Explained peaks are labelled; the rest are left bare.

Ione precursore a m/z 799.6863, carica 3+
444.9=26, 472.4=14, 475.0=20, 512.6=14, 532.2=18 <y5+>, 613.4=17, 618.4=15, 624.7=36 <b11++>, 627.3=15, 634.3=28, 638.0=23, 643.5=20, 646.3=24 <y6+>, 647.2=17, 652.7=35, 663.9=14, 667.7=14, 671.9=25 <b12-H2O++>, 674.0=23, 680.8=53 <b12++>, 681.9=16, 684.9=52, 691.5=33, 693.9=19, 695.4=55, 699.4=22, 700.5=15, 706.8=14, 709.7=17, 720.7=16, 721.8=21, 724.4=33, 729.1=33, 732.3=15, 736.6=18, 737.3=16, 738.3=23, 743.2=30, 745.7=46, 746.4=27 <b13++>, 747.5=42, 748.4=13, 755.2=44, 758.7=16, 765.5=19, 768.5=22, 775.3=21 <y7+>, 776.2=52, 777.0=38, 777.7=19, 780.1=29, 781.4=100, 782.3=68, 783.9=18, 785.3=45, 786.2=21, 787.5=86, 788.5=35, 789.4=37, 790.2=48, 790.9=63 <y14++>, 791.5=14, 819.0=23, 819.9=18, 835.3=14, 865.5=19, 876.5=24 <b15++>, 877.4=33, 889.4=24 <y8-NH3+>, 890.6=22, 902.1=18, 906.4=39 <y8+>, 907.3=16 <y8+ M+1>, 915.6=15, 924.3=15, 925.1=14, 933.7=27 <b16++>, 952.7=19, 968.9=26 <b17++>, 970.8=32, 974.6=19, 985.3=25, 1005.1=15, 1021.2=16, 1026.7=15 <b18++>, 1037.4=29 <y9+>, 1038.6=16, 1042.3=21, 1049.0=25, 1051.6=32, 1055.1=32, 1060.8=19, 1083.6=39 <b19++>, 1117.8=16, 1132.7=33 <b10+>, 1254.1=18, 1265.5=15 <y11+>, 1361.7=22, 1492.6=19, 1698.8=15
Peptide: ESRPFISEGEDLMMENADNGR 0.99
Modifications: none
Elemental formula: C97H153N29O38S2
Calculated mass: 2396.0373 Da
Matched intensity: 21%
Cleavages seen: 11 of 20
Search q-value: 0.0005
Precursor neutral mass: 2396.037 Da

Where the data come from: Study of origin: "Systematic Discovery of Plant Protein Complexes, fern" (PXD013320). Sample from Ceratopteris richardii. The protein sample was treated with trypsin for digestion. Which instrument? Orbitrap Fusion. Expect fragment mass errors of up to 0.5 m/z.